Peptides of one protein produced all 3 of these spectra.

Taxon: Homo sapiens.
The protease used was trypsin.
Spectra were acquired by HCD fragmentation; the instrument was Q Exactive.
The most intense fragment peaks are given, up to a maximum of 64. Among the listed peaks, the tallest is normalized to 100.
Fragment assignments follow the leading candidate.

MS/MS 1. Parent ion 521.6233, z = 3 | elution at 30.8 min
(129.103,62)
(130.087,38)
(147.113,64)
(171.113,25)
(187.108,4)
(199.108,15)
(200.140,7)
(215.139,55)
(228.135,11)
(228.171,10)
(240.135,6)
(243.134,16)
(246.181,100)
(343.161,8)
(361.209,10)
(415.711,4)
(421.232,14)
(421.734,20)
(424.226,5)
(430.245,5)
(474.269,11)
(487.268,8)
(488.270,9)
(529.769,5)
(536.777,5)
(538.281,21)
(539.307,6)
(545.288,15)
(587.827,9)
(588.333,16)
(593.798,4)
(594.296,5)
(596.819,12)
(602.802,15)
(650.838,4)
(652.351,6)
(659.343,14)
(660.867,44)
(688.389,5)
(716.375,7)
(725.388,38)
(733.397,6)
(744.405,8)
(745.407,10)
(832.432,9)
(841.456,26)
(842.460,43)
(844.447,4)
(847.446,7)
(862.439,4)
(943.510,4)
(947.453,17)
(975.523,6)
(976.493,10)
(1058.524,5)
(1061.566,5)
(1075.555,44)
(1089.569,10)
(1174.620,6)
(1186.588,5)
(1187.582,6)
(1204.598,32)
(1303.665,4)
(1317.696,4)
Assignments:
y1 147.113
y2 246.181
y3 361.209
y5 588.333
y9^2+ 539.307
y10^2+ 596.819
y11^2+ 660.867
y12^2+ 725.388
b2 243.134
b8 975.523
b8^2+ 488.270
b9 1089.569
b9^2+ 545.288
b11^2+ 659.343
y1-18 129.103
y1-17 130.087
y2-18 228.171
y10-18 1174.620
y11-17^2+ 652.351
b9-17^2+ 536.777
a2 215.139
SV internal 187.108
NL-28 internal 200.140
NL internal 228.135
NLD internal 343.161
Interpretation: LEKDRFSVNLDVK
Estimated confidence: very high

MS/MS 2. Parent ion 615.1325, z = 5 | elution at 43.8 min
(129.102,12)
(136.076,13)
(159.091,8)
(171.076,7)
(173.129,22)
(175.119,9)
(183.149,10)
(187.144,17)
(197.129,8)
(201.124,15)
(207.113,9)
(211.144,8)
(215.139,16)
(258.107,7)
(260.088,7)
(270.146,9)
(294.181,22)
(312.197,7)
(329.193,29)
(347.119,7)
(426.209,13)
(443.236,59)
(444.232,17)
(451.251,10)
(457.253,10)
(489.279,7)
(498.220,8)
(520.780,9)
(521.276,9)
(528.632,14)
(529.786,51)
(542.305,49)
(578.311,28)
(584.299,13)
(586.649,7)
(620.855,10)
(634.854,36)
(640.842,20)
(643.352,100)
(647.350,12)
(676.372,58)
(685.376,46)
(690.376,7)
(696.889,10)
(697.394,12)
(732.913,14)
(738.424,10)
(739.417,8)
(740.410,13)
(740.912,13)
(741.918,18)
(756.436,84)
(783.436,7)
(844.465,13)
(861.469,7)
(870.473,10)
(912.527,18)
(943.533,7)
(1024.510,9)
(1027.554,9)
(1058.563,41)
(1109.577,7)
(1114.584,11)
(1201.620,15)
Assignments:
y1 175.119
y3 329.193
y4 443.236
y5 542.305
y6 643.352
y7 756.436
y9 912.527
y10 1027.554
y11 1114.584
y12 1201.620
b7 844.465
b8 943.533
b9 1058.563
b9^2+ 529.786
b10^2+ 578.311
b11^2+ 634.854
b12^2+ 685.376
b12^3+ 457.253
b13^2+ 741.918
b14^3+ 528.632
b16^3+ 586.649
y4-17 426.209
y7-18 738.424
y7-17 739.417
b9-18^2+ 520.780
b9-17^2+ 521.276
b12-18^2+ 676.372
b13-18^2+ 732.913
b14-18^2+ 783.436
b16-18^2+ 870.473
SL-28 internal 173.129
IP-28 internal 183.149
LT-28 internal 187.144
LT-18 internal 197.129
SL internal 201.124
IP internal 211.144
LT internal 215.139
SDG internal 260.088
SSDG internal 347.119
PADVD internal 498.220
imm. Y 136.076
Interpretation: KYRIPADVDPLTITSSLSSDGVLTVNGPR
Estimated confidence: very high

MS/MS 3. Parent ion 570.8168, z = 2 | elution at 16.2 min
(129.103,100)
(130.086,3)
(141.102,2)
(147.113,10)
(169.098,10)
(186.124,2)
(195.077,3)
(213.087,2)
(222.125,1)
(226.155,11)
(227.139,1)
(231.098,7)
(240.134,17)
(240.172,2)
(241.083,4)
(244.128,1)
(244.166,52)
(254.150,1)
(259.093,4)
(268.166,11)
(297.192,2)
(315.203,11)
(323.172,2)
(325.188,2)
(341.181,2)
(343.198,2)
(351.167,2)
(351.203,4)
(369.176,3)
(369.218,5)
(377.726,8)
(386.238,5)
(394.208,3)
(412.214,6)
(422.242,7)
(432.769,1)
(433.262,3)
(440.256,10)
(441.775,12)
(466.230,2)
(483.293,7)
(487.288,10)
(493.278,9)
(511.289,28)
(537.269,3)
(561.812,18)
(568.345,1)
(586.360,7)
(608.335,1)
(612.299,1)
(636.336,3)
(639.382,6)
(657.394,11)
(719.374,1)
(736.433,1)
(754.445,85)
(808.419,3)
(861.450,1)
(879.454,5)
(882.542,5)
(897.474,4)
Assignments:
y1 147.113
y2 244.166
y3 315.203
y4 386.238
y5 487.288
y6 586.360
y7 657.394
y8 754.445
y8^2+ 377.726
y9 882.542
y9^2+ 441.775
b2 259.093
b9 897.474
y1-18 129.103
y1-17 130.086
y2-18 226.155
y2-17 227.139
y3-18 297.192
y4-17 369.218
y6-18 568.345
y7-18 639.382
y8-18 736.433
y9-18^2+ 432.769
y9-17^2+ 433.262
b2-18 241.083
b3-18 369.176
b4-18 466.230
b5-18 537.269
b6-18 636.336
b8-18 808.419
b9-18 879.454
a2 231.098
precursor-18^2+ 561.812
PA-28 internal 141.102
PA internal 169.098
AAP internal 240.134
TAA internal 244.128
PAV internal 268.166
TAAP internal 341.181
AVTA internal 343.198
PAVTAA internal 511.289
Interpretation: EEKPAVTAAPK
Estimated confidence: very high

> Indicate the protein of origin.
Alpha-crystallin B chain (CRYAB, P02511).

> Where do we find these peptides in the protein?
LEKDRFSVNLDVK (70-82), KYRIPADVDPLTITSSLSSDGVLTVNGPR (121-149), EEKPAVTAAPK (164-174).

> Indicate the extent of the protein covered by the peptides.
Coverage by residue: 53 of 175 (30%).